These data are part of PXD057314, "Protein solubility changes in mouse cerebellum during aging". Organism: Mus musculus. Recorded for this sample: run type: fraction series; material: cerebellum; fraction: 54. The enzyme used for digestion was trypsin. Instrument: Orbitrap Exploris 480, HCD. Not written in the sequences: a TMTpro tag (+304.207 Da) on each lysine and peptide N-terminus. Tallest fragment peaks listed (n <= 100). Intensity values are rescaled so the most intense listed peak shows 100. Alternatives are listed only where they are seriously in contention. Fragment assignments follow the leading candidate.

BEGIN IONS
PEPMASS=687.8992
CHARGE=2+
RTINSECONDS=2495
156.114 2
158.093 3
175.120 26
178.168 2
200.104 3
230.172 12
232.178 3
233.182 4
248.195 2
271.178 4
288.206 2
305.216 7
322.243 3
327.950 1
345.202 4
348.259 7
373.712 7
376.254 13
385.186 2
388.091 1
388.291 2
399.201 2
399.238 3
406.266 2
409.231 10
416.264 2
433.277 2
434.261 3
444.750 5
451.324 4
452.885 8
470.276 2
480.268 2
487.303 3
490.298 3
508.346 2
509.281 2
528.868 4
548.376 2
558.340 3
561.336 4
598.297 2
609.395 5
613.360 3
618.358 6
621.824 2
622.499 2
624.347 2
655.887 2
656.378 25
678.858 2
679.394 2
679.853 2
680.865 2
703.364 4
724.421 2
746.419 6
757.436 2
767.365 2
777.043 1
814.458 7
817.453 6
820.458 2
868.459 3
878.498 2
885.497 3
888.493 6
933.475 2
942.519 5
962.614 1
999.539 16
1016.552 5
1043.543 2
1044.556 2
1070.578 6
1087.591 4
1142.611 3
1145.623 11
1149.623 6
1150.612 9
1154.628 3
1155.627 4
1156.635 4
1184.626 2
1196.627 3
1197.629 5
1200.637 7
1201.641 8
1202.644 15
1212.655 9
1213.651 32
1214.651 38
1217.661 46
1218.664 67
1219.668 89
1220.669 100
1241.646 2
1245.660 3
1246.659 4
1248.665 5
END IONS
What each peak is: 175.120 [y1]; 288.206 [y2]; 416.264 [y4]; 487.303 [y5]; 558.340 [y6]; 757.436 [y9]; 814.458 [y10]; 885.497 [y11]; 942.519 [y12]; 999.539 [y13]; 376.254 [b1]; 433.277 [b2]; 490.298 [b3]; 561.336 [b4]; 618.358 [b5]; 746.419 [b7]; 817.453 [b8]; 888.493 [b9]; 1016.552 [b11]; 1087.591 [b12]; 158.093 [y1-NH3]; 271.178 [y2-NH3]; 399.238 [y4-NH3]; 470.276 [y5-NH3]; 348.259 [a1]; 305.216 [whole tag]
Suggested sequence: AGGAGAGAAAGALR, probability 0.99
Molecular formula: C51[13C]7H100N18[15N]2O18
Theoretical neutral mass: 1373.7700 Da
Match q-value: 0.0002
Taxon: Mus musculus
Observed mass: 1373.784 Da